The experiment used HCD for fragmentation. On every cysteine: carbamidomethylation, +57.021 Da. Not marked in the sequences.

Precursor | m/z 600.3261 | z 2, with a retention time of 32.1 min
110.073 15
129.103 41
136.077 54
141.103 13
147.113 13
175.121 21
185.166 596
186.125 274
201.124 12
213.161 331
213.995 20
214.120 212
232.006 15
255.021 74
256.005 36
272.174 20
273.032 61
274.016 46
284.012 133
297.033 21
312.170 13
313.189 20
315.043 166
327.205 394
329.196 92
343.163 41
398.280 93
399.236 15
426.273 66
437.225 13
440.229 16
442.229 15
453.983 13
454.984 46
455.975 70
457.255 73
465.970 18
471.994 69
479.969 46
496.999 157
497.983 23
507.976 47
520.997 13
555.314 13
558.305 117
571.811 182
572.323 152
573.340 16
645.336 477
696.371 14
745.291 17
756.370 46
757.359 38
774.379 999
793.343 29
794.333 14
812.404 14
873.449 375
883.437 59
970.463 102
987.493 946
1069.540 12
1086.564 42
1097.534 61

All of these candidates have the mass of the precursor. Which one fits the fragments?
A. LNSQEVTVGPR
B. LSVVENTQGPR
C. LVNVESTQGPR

C.

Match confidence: high
Peak identities:
- 175.121: y1
- 272.174: y2
- 329.196: y3
- 457.255: y4
- 558.305: y5
- 645.336: y6
- 774.379: y7
- 873.449: y8
- 437.225: y8^2
- 987.493: y9
- 1086.564: y10
- 213.161: b2
- 327.205: b3
- 426.273: b4
- 555.314: b5
- 312.170: y3-NH3
- 440.229: y4-NH3
- 756.370: y7-H2O
- 757.359: y7-NH3
- 970.463: y9-NH3
- 1069.540: y10-NH3
- 185.166: a2
- 398.280: a4
- 186.125: int. VN-CO
- 214.120: int. VN
- 313.189: int. VNV
- 343.163: int. NVE